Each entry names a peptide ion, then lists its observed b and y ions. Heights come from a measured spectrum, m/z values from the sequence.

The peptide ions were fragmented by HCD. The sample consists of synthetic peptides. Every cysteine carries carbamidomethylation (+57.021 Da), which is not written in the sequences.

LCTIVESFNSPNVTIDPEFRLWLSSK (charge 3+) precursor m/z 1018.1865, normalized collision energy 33
147.113  7 y1; 234.145  9 y2; 274.122  43 b2; 321.177  16 y3; 375.170  53 b3; 434.261  10 y4; 488.254  8 b4; 587.322  4 b5; 620.340  4 y5; 631.848  16 y10^2+;
689.362  4 y11^2+; 796.428  4 y13^2+; 951.510  22 y16^2+; 995.026  13 y17^2+; 1036.594  6 y8; 1052.047  8 y18^2+; 1125.581  12 y19^2+; 1160.568  5 b20^2+; 1169.097  14 y20^2+; 1233.619  10 y21^2+;
1262.689  100 y10; 1283.153  15 y22^2+; 1339.695  5 y23^2+; 1377.716  25 y11; 1490.800  10 y12; 1591.848  21 y13; 1902.012  6 y16

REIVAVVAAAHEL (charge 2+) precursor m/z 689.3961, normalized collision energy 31
132.102  17 y1; 384.242  15 b7^2+; 398.203  42 y3; 419.761  28 b8^2+; 455.279  18 b9^2+; 469.241  11 y4; 490.798  8 b10^2+; 540.278  13 y5; 559.327  68 b11^2+; 611.315  14 y6;
623.849  100 b12^2+; 668.409  13 b6; 767.477  14 b7; 838.515  16 b8; 909.552  14 b9; 980.589  96 b10

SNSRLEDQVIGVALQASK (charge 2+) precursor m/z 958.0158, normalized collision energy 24
147.113  16 y1; 234.145  29 y2; 305.182  38 y3; 433.241  30 y4; 546.325  28 y5; 617.362  68 y6; 649.839  15 b12^2+; 685.357  16 b13^2+; 687.342  11 b6; 741.899  7 b14^2+;
773.452  52 y8; 802.369  100 b7; 805.928  16 b15^2+; 841.447  27 b16^2+; 884.963  7 b17^2+; 886.536  19 y9; 930.428  7 b8; 1029.496  33 b9; 1113.663  72 y11; 1142.580  51 b10;
1199.601  14 b11; 1228.690  7 y12; 1298.670  65 b12; 1369.707  27 b13; 1482.791  24 b14; 1610.850  21 b15; 1681.887  20 b16